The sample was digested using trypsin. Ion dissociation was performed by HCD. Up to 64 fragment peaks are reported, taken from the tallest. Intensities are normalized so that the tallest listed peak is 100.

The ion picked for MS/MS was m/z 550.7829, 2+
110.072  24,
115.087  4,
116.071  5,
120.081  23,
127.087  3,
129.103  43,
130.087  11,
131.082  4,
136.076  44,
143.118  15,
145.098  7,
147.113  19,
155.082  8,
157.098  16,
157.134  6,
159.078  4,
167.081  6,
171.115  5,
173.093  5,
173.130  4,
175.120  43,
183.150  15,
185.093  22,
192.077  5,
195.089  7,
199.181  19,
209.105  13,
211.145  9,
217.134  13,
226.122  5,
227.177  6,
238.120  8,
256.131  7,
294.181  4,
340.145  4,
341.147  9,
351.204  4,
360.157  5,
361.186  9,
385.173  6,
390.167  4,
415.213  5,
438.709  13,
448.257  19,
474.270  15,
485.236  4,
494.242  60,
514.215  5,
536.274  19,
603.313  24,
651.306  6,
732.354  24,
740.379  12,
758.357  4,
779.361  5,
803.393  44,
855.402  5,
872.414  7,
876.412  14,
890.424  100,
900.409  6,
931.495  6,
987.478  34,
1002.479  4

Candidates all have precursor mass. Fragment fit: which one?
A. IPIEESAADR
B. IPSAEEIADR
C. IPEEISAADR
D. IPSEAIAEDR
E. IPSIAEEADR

The answer is IPSAEEIADR, option B. Per candidate, the matched b and y ions number 7 for A, 11 for B, 7 for C, 7 for D and 8 for E.

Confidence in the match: near certain, 99%
Matched peaks: int. SA-CO (131.08); int. PS-CO (157.10); int. SA (159.08); int. PS-H2O (167.08); y1 (175.12); a2 (183.15); int. PS (185.09); b2 (211.15); int. PSA-H2O (238.12); int. PSA (256.13); b4-H2O (351.20); y3 (361.19); int. PSAE (385.17); y4 (474.27); y9-H2O^2+ (485.24); y9^2+ (494.24); int. PSAEE (514.22); y5 (603.31); y6 (732.35); b7 (740.38); y7 (803.39); y8-H2O (872.41); y8 (890.42); y9 (987.48)